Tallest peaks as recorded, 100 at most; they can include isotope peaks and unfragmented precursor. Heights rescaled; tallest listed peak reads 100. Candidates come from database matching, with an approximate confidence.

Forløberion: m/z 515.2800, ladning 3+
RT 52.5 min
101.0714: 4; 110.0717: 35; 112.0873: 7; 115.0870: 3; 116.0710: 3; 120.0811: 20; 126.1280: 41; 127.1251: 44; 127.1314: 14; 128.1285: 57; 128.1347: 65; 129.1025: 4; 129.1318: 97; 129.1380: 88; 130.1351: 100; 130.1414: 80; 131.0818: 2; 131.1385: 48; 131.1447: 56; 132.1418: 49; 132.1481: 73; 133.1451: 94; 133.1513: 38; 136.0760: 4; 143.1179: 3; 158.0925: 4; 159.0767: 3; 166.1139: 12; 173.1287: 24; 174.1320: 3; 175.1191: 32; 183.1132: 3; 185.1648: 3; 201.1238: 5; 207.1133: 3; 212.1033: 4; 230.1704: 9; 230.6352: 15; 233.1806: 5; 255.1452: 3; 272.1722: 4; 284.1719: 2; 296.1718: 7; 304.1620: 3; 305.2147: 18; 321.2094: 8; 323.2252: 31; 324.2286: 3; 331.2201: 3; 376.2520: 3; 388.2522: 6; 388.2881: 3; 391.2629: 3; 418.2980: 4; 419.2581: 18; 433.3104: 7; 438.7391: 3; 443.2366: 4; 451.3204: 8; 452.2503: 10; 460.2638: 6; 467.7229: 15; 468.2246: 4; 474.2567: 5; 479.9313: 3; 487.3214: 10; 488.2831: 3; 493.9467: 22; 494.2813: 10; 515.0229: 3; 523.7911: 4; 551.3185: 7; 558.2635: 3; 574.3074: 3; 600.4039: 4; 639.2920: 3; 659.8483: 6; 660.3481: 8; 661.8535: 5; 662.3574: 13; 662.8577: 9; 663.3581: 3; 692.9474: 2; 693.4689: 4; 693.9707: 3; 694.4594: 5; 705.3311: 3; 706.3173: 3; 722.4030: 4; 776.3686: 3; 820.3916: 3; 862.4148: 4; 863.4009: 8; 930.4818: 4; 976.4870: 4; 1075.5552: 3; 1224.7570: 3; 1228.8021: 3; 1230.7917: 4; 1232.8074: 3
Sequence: (tmtpro)-M(ox)VLSAFDERR 0.99
Chemical formula: C60[13C]7H111N17[15N]2O20S
Calculated monoisotopic mass: 1542.8149 Da
Error: +2.1 ppm
Share of listed intensity explained: 76%
Bond coverage: 5 of 9
Source protein: Nucleoprotein (NP, A0A516TQ93)
Position in protein: 66-75
Species: Influenza A
Residues whose order the peaks leave open: L3-D7
Labelled peaks: reporter at 130.1351; reporter at 129.1318; reporter at 133.1451; reporter at 129.1380; reporter at 130.1414; reporter at 132.1481; reporter at 128.1347; reporter at 128.1285; reporter at 131.1447; reporter at 132.1418; reporter at 131.1385; reporter at 127.1251; reporter at 126.1280; reporter at 133.1513; y1 at 175.1191; precursor-CH4SO+++ at 493.9467; F immonium at 120.0811; intact tag at 305.2147; y3++ at 230.6352; reporter at 127.1314; y2++ at 166.1139; precursor-CH4SO+++ M+1 at 494.2813; b1 at 452.2503; b2-CH4SO at 487.3214; y7-NH3 at 863.4009; R-NH3 immonium at 112.0873; b2 at 551.3185; y3 at 460.2638; b3-CH4SO at 600.4039; y8-NH3 at 976.4870; y3-NH3 at 443.2366; y7-H2O at 862.4148; y1-NH3 at 158.0925; y6-NH3 at 776.3686; y2 at 331.2201; y4-NH3 at 558.2635; y5-NH3 at 705.3311; y9-NH3 at 1075.5552

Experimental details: Conditions of this sample: organism: Homo sapiens; influenza A virus; strain: A549; material: cells; fraction: F13. Cleavage enzyme: trypsin. The spectra were recorded with HCD fragmentation.